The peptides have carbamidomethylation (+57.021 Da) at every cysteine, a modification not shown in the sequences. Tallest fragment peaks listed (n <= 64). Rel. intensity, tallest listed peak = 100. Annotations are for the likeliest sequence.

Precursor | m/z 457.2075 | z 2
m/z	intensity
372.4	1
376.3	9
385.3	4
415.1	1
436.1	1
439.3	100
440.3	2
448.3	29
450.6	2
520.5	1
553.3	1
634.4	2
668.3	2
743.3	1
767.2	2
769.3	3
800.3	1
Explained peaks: 769.3 y6, 385.3 y6 2+, 767.2 b7, 376.3 y6-H2O 2+, 448.3 parent-H2O 2+
Proposed peptide: GSTDFCVK
Confidence: 99%
Mods: only the fixed ones
Chemical formula: C38H60N10O14S
Calculated mass: 912.4011 Da
Precursor error: -0.7 ppm
Bond coverage: 2 of 7
Measured neutral mass: 912.400 Da
Stretches of unproven order: G1-S2, T3-V7

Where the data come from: The sample was taken from Magallana gigas. Sample conditions: material: gill mitochondria; extract: phosphoprotein-enriched mitochondrial proteins. Protease: trypsin. Fragment m/z values are accurate only to about 0.5.